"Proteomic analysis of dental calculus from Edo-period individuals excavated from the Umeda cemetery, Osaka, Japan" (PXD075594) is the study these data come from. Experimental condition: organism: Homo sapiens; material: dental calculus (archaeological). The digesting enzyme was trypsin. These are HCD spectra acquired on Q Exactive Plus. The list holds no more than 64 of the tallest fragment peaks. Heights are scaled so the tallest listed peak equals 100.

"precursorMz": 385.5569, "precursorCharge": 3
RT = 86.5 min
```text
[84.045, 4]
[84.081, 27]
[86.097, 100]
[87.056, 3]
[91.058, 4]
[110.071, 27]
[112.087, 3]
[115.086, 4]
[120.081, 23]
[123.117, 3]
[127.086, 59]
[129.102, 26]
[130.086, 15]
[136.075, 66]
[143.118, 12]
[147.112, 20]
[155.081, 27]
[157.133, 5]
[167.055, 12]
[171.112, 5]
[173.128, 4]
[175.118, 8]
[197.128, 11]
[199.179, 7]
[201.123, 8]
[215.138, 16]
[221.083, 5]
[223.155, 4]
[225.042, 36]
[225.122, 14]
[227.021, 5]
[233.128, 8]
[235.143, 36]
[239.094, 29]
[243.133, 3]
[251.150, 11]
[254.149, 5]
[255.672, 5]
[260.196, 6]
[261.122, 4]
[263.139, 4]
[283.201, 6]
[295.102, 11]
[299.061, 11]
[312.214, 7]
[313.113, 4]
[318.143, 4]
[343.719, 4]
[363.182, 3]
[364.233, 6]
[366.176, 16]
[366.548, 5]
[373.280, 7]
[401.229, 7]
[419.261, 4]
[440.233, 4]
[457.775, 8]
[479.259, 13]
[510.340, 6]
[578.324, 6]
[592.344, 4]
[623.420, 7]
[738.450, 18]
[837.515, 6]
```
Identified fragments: 147.11 is y1 +K; 260.20 is y2 +L; 373.28 is y3 +L; 510.34 is y4 +H; 255.67 is y4^2+; 623.42 is y5 +L; 312.21 is y5^2+; 738.45 is y6 +D; 837.52 is y7 +V; 419.26 is y7^2+; 366.55 is y9^3+ +PY; 155.08 is b2 +GP; 318.14 is b3 +Y; 129.10 is y1-H2O; 130.09 is y1-NH3; 127.09 is a2; 223.16 is LH-CO internal; 233.13 is PY-CO internal; 235.14 is YV-CO internal; 251.15 is LH internal; 261.12 is PY internal; 263.14 is YV internal; 364.23 is LHL internal; 366.18 is DLH internal; 479.26 is DLHL internal; 84.08 is imm K-NH3; 86.10 is imm L/I; 110.07 is imm H; 136.08 is imm Y
Best match: GPYVDLHLLK (99%)
PTMs: none
Elemental formula: C55H87N13O14
Bond coverage: 9 of 9
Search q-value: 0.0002
Observed mass: 1153.649 Da
Stretches of unproven order: none